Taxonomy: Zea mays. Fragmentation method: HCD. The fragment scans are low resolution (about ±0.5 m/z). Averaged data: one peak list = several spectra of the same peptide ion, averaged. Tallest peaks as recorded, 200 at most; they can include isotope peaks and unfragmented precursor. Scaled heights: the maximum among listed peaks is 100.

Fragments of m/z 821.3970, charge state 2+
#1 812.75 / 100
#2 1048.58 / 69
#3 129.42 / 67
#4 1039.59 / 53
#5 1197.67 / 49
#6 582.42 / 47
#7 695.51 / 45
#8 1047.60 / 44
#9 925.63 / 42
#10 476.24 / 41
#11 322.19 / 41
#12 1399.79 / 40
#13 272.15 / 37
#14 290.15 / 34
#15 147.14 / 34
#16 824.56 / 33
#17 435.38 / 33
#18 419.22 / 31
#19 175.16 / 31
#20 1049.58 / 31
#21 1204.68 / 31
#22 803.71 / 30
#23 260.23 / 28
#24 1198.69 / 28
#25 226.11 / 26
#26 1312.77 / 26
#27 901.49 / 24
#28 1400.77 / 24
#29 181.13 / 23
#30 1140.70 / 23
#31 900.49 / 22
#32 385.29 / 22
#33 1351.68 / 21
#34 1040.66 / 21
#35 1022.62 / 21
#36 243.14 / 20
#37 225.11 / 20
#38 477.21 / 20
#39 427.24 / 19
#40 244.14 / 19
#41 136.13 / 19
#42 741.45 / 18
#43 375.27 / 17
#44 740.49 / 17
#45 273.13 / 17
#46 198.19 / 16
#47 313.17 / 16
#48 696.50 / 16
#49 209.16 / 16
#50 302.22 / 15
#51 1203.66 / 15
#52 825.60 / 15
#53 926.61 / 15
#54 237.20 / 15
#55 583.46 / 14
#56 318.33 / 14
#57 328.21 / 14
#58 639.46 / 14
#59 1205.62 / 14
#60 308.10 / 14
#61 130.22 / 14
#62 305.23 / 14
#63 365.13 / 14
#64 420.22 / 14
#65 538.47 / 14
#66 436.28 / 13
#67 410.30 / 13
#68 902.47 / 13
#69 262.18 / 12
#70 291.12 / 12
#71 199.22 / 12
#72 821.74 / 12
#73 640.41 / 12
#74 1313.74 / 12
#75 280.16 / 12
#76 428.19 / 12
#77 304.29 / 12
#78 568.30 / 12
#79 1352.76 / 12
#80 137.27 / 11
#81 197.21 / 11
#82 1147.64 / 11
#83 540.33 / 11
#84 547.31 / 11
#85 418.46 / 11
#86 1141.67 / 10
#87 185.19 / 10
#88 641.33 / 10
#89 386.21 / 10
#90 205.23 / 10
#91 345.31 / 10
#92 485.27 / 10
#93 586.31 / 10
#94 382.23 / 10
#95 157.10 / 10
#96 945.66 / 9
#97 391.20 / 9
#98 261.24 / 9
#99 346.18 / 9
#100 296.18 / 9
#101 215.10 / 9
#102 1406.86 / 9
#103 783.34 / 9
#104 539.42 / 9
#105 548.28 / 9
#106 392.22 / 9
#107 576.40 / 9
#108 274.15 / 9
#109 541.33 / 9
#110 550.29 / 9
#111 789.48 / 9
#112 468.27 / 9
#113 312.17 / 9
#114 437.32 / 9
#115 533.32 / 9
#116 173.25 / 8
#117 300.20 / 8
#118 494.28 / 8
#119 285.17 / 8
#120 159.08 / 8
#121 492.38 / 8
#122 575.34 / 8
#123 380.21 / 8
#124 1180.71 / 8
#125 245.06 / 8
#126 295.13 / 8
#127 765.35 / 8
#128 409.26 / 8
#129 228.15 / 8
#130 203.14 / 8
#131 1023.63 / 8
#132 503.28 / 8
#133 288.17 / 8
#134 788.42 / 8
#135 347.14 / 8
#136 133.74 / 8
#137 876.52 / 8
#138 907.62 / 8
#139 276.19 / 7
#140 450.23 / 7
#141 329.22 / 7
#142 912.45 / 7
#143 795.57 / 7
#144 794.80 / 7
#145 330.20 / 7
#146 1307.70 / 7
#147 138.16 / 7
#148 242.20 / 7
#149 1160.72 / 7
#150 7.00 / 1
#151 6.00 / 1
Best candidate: QNSDGTNTELFIFR
Reliability: very strong, 99%
Mods: none | Formula: C71H108N20O25 | Theoretical neutral mass: 1640.7794 Da | Explained intensity: 38%
Peak identities: 175.16 y1 | 215.10 a2 | 225.11 b2-H2O | 226.11 b2-NH3 | 243.14 b2 | 302.22 a3 | 304.29 y2-H2O | 305.23 y2-NH3 | 312.17 b3-H2O | 313.17 b3-NH3 | 322.19 y2 | 330.20 b3 | 427.24 b4-H2O | 435.38 y3 | 436.28 y3 iso1 | 485.27 b5-NH3 | 575.34 a6 | 582.42 y4 | 583.46 y4 iso1 | 586.31 b6-NH3 | 695.51 y5 | 696.50 y5 iso1 | 812.75 prec-H2O(2+) | 824.56 y6 | 825.60 y6 iso1 | 907.62 y7-H2O | 925.63 y7 | 926.61 y7 iso1 | 1022.62 y8-NH3 | 1023.63 y8-NH3 iso1 | 1039.59 y8 | 1040.66 y8 iso1 | 1140.70 y9 | 1141.67 y9 iso1 | 1180.71 y10-NH3 | 1197.67 y10 | 1198.69 y10 iso1 | 1312.77 y11 | 1313.74 y11 iso1 | 1399.79 y12 | 1400.77 y12 iso1